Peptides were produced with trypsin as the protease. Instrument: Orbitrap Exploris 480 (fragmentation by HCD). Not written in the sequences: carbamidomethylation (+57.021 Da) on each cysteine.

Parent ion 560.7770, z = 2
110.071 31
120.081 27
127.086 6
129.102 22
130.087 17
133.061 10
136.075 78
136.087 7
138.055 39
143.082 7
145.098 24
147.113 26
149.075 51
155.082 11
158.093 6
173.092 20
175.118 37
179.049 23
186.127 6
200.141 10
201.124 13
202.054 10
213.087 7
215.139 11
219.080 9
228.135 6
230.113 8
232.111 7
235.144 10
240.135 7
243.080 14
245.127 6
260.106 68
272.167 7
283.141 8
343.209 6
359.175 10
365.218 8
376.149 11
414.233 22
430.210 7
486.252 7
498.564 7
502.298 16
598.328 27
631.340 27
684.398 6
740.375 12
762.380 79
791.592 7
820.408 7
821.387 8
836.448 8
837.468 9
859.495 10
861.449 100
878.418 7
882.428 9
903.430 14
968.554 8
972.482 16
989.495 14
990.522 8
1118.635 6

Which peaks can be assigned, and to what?
y1 +R at 175.118, y4 +EVV at 502.298, y5 +E at 631.340, y6 +M at 762.380, y7 +V at 861.449, b2 +MQ at 260.106, b3 +V at 359.175, y1-NH3 at 158.093, y8-NH3 at 972.482, y8-H2O++ at 486.252, b2-NH3 at 243.080, a2 at 232.111

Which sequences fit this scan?
MQVMEEVVR
Match confidence: confident

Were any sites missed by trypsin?
None were missed.

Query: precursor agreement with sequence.
The calculated m/z is 560.7781, so the error is -2.0 ppm.

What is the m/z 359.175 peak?
Peak at m/z 359.175, assigned b3: the first 3 residues (MQV), charge 1+.